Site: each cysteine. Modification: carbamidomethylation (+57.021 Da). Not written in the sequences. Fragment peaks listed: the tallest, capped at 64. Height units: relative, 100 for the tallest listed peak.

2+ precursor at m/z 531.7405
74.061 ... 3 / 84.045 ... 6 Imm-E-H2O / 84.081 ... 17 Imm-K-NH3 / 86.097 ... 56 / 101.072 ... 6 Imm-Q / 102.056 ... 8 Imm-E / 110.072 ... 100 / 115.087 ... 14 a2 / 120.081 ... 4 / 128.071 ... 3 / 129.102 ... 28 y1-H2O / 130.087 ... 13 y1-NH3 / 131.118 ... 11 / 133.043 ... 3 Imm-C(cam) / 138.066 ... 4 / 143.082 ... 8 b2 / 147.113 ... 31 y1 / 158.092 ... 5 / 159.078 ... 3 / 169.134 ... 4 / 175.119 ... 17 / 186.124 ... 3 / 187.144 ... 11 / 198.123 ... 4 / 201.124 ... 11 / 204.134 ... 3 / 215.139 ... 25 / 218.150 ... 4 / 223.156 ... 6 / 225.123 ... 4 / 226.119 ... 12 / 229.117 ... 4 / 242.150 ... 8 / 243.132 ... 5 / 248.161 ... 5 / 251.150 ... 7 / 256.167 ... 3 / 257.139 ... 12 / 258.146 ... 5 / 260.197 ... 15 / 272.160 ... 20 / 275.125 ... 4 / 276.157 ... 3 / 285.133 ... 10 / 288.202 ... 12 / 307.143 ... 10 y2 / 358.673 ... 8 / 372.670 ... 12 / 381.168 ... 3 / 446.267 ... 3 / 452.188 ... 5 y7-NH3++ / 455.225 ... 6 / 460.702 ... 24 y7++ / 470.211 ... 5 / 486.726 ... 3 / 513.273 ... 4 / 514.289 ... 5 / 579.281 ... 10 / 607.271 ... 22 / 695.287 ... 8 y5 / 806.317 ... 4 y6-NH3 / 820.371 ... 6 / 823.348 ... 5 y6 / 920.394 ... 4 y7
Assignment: AAPQCEVCK
Est. probability: 99%
Modified residues: only the fixed ones | Theoretical neutral mass: 1061.4634 Da | Intensity explained: 28% | Backbone bonds with an ion: 5 of 8 | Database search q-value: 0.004 | Source protein: Mesencephalic astrocyte-derived neurotrophic factor homolog (manf-1, Q9N3B0) | Species: Caenorhabditis elegans | Neutral mass: 1061.466 Da | Peptide ends: one end was not made by the enzyme

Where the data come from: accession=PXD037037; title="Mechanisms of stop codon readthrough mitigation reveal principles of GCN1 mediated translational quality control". Species listed for the study: Caenorhabditis elegans and Homo sapiens. The protein sample was treated with trypsin for digestion. Spectra were acquired by HCD fragmentation; the instrument was Q Exactive HF.